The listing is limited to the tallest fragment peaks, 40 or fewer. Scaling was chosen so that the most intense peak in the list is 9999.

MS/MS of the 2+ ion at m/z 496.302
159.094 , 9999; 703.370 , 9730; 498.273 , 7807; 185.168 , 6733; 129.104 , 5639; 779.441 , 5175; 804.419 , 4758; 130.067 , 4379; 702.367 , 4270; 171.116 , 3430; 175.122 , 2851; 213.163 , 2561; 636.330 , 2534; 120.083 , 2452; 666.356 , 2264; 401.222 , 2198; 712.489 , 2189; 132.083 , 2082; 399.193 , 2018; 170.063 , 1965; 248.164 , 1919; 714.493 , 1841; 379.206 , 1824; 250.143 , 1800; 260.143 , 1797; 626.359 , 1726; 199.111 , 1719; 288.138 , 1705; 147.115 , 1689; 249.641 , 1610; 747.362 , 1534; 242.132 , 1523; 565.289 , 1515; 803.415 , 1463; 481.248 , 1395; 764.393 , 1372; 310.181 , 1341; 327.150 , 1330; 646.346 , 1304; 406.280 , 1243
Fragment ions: 185.168 a2 | 129.104 y1-H2O | 779.441 y6 | 213.163 b2 | 666.356 y5 | 147.115 y1 | 310.181 y2
Candidate: VIILNEYK
How sure: high
Monoisotopic mass: 990.5750 Da; Cleavages seen: 4 of 7; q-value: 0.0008; Protein: Small ribosomal subunit biogenesis GTPase RsgA (rsgA, A0A1D2LHF2); Protein's organism: Brochothrix thermosphacta; Measured neutral mass: 990.589 Da; Residues whose order the peaks leave open: V1-I2, L4-E6
Further peaks fit a co-eluting peptide: WTGFPPER/2 at m/z 495.25, with 175.122 y1 | 288.138 b2 | 401.222 y3 | 498.273 y4 | 702.367 y6 | 803.415 y7

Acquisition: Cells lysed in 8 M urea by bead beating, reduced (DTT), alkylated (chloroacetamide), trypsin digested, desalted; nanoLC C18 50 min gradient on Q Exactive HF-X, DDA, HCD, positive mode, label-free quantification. Sample details: material: bacterial cells; medium: meat simulation medium; time: exponential growth phase. Enzyme: trypsin. Spectra from Q Exactive HF-X, fragmentation method HCD.